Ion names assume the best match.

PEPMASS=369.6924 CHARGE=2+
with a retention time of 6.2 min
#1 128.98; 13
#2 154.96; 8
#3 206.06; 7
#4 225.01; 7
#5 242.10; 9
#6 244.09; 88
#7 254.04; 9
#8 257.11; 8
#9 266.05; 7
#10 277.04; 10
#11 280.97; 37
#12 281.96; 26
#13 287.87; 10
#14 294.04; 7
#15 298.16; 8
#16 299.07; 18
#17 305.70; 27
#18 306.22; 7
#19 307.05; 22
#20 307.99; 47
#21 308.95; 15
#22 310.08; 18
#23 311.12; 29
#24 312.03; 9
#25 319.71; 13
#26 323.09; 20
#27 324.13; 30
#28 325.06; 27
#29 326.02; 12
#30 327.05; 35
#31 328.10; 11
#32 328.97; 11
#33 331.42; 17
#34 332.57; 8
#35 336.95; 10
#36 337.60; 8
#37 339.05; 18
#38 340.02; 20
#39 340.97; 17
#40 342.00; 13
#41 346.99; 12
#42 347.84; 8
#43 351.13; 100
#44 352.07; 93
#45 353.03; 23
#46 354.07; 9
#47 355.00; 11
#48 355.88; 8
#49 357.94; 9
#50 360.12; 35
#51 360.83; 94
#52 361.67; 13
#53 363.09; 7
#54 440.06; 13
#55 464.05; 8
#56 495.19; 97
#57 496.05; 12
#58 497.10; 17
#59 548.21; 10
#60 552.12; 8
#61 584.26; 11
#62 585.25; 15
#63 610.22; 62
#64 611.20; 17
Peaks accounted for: 495.19 (y5) | 360.83 (precursor-H2O 2+) | 244.09 (y2) | 323.09 (b4-H2O) | 496.05 (y5 isotope)
Proposed peptide: EGGPPGPK, 0.90
PTMs: none
Chemical formula: C32H51N9O11
Precursor mass error: -0.8 ppm
Matched intensity: 22%
Cleavages seen: 2 of 7
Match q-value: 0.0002
Protein's organism: Homo sapiens

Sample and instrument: Species: Homo sapiens. Sample conditions: material: blood serum; extract: monomeric IgA1 fraction. Cleaved with trypsin. Data acquired on LTQ Orbitrap Velos. Fragments were measured at unit resolution, so match them within 0.5 m/z.